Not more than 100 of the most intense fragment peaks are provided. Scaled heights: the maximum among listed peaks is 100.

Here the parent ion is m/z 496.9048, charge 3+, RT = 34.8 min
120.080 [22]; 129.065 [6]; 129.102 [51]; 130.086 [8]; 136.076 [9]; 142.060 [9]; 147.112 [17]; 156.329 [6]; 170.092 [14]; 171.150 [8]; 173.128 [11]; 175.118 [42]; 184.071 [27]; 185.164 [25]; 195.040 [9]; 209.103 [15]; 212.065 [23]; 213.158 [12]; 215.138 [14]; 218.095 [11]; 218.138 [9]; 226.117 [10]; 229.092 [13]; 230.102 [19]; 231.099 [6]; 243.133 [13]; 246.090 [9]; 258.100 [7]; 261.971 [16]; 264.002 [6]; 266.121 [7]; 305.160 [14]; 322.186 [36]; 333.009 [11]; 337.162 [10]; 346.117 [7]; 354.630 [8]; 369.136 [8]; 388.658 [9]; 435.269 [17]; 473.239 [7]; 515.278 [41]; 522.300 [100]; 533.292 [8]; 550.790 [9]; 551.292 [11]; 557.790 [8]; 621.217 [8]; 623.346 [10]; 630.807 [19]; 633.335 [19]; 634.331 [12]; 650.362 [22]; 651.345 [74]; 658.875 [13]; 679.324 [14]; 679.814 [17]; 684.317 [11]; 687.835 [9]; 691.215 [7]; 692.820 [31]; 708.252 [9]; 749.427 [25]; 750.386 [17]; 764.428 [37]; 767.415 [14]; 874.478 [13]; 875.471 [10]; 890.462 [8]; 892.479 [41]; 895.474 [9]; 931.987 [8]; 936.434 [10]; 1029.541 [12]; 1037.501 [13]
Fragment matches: y1 175.12, y2 322.19, y3 435.27, y3^2+ 218.14, y4 522.30, y5 651.35, y6 764.43, y7 892.48, y8 1029.54, y8^2+ 515.28, y9^2+ 550.79, y10^2+ 630.81, y11^2+ 687.84, b2 229.09, y2-NH3 305.16, y5-H2O 633.34, y7-H2O 874.48, y11-NH3^2+ 679.32, b2-NH3 212.07, b6-NH3 708.25, b6-NH3^2+ 354.63, int. AH 209.10, int. IE-CO 215.14, int. IE 243.13, int. HQ 266.12, int. AHQ 337.16, int. NC[Carbamidomethyl]A 346.12, immonium F 120.08, y9^2+ isotope 551.29
Suggested sequence: NNC[Carbamidomethyl]AHQIESIFR
ID confidence: 0.99
Formula: C62H97N21O20S; Share of listed intensity explained: 53%; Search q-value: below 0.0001; Taxon: Caenorhabditis elegans; Precursor neutral mass: 1487.693 Da

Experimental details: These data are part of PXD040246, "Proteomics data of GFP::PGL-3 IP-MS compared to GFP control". Source species: Caenorhabditis elegans. Sample conditions: material: embryos; treatment: heat stress (26 °C); extract: GFP-Trap immunoprecipitation. Digestion protease: trypsin. Precursors were fragmented using HCD; instrument: Orbitrap Exploris 480.